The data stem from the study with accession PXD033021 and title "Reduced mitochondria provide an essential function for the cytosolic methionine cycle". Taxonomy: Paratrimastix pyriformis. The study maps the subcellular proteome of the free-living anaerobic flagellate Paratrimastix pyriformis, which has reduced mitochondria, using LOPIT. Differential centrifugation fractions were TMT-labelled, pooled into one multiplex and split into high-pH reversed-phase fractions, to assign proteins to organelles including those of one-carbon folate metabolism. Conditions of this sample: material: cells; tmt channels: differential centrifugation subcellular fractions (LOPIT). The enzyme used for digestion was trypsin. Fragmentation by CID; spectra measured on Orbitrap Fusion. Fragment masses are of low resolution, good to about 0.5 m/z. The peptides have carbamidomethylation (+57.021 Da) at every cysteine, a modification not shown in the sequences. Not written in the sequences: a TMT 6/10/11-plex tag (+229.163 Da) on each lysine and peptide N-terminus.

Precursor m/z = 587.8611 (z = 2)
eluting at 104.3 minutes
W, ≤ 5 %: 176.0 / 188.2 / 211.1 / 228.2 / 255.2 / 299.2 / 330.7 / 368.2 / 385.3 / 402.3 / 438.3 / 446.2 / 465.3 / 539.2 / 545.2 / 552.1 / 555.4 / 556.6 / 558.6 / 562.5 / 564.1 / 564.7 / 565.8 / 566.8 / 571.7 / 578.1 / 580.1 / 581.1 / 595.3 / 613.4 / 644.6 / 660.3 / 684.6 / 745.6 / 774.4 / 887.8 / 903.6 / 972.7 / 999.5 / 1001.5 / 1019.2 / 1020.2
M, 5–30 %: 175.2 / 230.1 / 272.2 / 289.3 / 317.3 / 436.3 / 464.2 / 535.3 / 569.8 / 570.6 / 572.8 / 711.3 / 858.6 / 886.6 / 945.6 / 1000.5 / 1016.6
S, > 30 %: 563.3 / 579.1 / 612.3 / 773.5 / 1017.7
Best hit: SFVPLLNR (50%); alternatively SFVPLINR (50%)
I/L variants: identical fragment masses.
Precursor neutral mass: 1173.708 Da
Ions assigned under the best match:
175.2  y1
402.3  y3
612.3  y5
711.3  y6
858.6  y7
317.3  b1
464.2  b2
563.3  b3
773.5  b5
886.6  b6
1000.5  b7
272.2  y2-NH3
385.3  y3-NH3
595.3  y5-NH3
446.2  b2-H2O
436.3  a2
535.3  a3
579.1  precursor-H2O²⁺
465.3  b2 isotope
613.4  y5 isotope
774.4  b5 isotope
887.8  b6 isotope
1001.5  b7 isotope